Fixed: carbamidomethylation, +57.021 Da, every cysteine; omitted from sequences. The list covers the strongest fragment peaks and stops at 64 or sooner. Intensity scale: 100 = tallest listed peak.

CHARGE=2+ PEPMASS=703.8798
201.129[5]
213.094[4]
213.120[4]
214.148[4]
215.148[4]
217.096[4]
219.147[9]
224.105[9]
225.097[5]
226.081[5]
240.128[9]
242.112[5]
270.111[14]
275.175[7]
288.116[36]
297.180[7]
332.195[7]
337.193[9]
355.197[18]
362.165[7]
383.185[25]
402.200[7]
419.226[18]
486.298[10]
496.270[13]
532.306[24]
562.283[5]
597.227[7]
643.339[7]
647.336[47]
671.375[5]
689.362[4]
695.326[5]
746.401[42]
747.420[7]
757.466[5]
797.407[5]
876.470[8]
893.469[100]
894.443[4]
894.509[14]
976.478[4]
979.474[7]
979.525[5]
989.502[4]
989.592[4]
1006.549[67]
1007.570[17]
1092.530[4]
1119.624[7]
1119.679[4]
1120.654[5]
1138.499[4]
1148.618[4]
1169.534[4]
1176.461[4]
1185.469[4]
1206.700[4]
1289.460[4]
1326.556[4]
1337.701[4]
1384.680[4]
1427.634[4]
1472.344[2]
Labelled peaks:
| m/z | ion |
|---|---|
| 270.11 | b3-H2O |
| 275.18 | y2 |
| 288.12 | b3 |
| 332.20 | y3 |
| 383.19 | b4-H2O |
| 402.20 | y4-NH3 |
| 419.23 | y4 |
| 496.27 | b5-H2O |
| 532.31 | y5 |
| 643.34 | b6-H2O |
| 647.34 | y6 |
| 746.40 | y7 |
| 893.47 | y8 |
| 1006.55 | y9 |
| 1119.62 | y10 |
Interpretation: EGTLLFVDISGQK
Confidence: 99%
Other candidates: n/a
Monoisotopic mass: 1405.7453 Da | Error: -0.2 ppm | Explained intensity: 60% | Bonds covered: 9 of 12 | Neutral mass: 1405.745 Da | Residues the ladder does not order: E1-T3, Q12-K13

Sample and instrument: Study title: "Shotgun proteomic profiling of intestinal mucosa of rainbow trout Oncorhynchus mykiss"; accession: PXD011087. The sample was prepared from Oncorhynchus mykiss. Experimental condition: material: posterior intestinal mucosa; treatment: Yersinia ruckeri biotype 2 (A7959-11) bath exposure; time: 3 days post exposure; extract: FASP tryptic digest. The peptides come from proteins digested with trypsin. Which instrument? TripleTOF 5600.